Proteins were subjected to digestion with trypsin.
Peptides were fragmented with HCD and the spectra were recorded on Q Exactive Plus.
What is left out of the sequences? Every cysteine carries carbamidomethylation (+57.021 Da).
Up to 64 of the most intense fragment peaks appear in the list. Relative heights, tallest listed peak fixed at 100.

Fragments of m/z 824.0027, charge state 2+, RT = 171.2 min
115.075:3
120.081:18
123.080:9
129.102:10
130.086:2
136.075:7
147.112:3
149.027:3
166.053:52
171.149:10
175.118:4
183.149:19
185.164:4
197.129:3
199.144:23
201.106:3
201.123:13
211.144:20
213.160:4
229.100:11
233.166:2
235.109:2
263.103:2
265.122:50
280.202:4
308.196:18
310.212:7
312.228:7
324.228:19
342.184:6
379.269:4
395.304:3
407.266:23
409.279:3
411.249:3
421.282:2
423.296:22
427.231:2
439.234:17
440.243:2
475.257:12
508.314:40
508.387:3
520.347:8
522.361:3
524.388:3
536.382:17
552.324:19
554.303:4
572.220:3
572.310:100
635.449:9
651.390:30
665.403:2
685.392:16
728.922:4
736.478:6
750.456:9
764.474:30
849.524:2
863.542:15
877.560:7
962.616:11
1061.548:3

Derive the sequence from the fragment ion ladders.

Precursor m/z 824.0027 at 2+ works out to 1645.991 Da neutral mass.

y series, reading in from the C-terminus, initial value water plus a proton (19.018):
y1 166.053: +147.035 = M(+15.99)
y2 265.122: +99.069 = V
y4 475.257: +210.135 = possibly L/I + P (order not shown)
y5 572.310: +97.053 = P
y6 685.392: +113.082 = L/I
What is left from the last y ion to MH+: 961.61 = an open gap

Here is the b series, read from the N-terminus and starting from a proton (1.007):
b2 199.144: +198.137 = perhaps V + V
b3 312.228: +113.084 = L/I
b4 409.279: +97.051 = P
b 750.456: +341.177 = an open gap
b 863.542: +113.086 = L/I
b 962.616: +99.074 = V

So far the sequence reads [198.137 Da]LP[341.177 Da]LVLP[210.135 Da]VM[Oxidation], with masses in place of the unread parts. I and L are not distinguished.

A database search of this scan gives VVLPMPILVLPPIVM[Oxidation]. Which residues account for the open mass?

198.137 = VV (calculated 198.137)
341.177 = MPI (calculated 341.177)
210.135 = PI (calculated 210.137)
Peptide mass: 1645.991 Da (calculated).

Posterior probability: 99%
Fragment annotation: 166.053 -> y1 | 265.122 -> y2 | 475.257 -> y4 | 572.310 -> y5 | 685.392 -> y6 | 199.144 -> b2 | 312.228 -> b3 | 409.279 -> b4 | 750.456 -> b7 | 863.542 -> b8 | 962.616 -> b9 | 201.123 -> y2-CH4SO | 508.314 -> y5-CH4SO | 171.149 -> a2 | 308.196 -> LPP internal | 310.212 -> VLP internal | 324.228 -> PIL internal | 342.184 -> LPM internal | 407.266 -> VLPP internal | 421.282 -> LPPI internal | 423.296 -> PILV internal | 439.234 -> LPMP internal | 536.382 -> PILVL internal | 552.324 -> PMPIL internal | 651.390 -> PMPILV internal